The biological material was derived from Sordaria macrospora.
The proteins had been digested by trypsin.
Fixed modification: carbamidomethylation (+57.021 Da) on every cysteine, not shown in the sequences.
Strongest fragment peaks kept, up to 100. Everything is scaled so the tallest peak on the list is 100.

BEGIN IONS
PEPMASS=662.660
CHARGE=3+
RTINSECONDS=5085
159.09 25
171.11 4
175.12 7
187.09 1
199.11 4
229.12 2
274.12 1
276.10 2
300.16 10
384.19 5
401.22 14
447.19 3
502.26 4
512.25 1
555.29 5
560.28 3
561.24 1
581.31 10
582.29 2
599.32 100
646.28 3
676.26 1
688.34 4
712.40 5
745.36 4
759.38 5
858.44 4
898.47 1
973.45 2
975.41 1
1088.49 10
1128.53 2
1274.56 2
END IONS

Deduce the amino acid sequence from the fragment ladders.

The precursor ion at m/z 662.660 carries charge 3+, so its neutral mass is 1984.958 Da.

y series from the C-terminal end, starting value H2O + H+ (19.018):
y1 175.12: +156.10 = R
y3 401.22: +226.10 = a gap (could be E + P, in either order)
y4 502.26: +101.04 = T
y5 599.32: +97.06 = P
y6 712.40: +113.08 = L/I
y7 898.47: +186.07 = W
y9 1128.53: +230.06 = perhaps D + D
From the last y ion to the intact peptide (MH+): 857.44 = residues left unassigned

Start at 1.007 (a proton) and follow the b series from the N-terminus:
b2 229.12: +228.11 = a gap (could be D + L/I, or E + V, or M + P, in either order)
b3 300.16: +71.04 = A
b5 560.28: +260.12 = a gap (could be L/I + M(+15.99), or P + Y, in either order)
b6 688.34: +128.06 = Q
b7 759.38: +71.04 = A
b8 858.44: +99.06 = V
b9 973.45: +115.01 = D
b10 1088.49: +115.04 = D
b11 1274.56: +186.07 = W

Together the steps give (228.11 Da)A(260.12 Da)QAVDDWLPT(226.10 Da)R, with each open stretch written as its mass. Mass does not tell L from I, so L stands for either.

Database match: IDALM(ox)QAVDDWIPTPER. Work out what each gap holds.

Gap 228.11 -> ID (228.111)
Gap 260.12 -> LM(ox) (260.119)
Gap 226.10 -> PE (226.095)
Peptide mass: 1984.956 Da (calculated).

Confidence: confident, 99%
Peak annotations: y1+ = 175.12, y3+ = 401.22, y4+ = 502.26, y5+ = 599.32, y6+ = 712.40, y7+ = 898.47, y9+ = 1128.53, b2+ = 229.12, b3+ = 300.16, b5+ = 560.28, b6+ = 688.34, b7+ = 759.38, b8+ = 858.44, b9+ = 973.45, b10+ = 1088.49, b11+ = 1274.56, y3-NH3+ = 384.19, y5-H2O+ = 581.31, y5-NH3+ = 582.29, int AV = 171.11, int PT = 199.11, int M(ox)Q = 276.10, int DALM(ox) = 447.19, int DWIP = 512.25, Imm-W = 159.09